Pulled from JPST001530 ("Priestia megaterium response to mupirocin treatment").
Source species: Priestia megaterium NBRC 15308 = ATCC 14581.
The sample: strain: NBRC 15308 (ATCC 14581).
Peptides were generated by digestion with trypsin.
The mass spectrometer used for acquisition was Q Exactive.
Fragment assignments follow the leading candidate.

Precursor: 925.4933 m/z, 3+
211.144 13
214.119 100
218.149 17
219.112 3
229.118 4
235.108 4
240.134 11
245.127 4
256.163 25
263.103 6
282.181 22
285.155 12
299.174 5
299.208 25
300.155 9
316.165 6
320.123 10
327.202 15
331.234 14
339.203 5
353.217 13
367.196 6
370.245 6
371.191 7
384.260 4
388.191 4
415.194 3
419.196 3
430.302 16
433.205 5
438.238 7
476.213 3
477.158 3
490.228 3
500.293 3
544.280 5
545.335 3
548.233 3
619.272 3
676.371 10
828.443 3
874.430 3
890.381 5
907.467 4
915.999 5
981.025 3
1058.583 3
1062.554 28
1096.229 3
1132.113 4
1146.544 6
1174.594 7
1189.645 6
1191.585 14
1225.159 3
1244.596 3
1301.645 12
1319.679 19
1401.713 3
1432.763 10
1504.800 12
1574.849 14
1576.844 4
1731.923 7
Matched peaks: {"y(2)": 218.149, "y(3)": 331.234, "y(4)": 430.302, "y(5)": 545.335, "y(6)": 676.371, "y(10)": 1062.554, "y(11)": 1191.585, "y(12)": 1319.679, "y(13)": 1432.763, "y(15)": 1574.849, "b(3)": 214.119, "b(4)": 327.202, "y(16)-H2O 2+": 828.443, "a(4)": 299.208, "int. VE": 229.118, "int. DF-CO": 235.108, "int. AAL": 256.163, "int. DF": 263.103, "int. GVAA": 299.174, "int. LAD": 300.155, "int. DFG": 320.123, "int. ALAD": 371.191, "int. AALK": 384.260, "int. FGVE": 433.205}
Likeliest peptide: AAALADFGVEVGVAALKEGVTEMDVLAK
Estimated probability: 0.90
Other candidates: none close
Modified residues: none
Elemental formula: C123H204N30O40S
Precursor error: +0.3 ppm
Bond coverage: 12 of 27
Organism: Priestia megaterium
Precursor neutral mass: 2773.458 Da
Order not shown by the fragments: A5-V13, G19-E22, A27-K28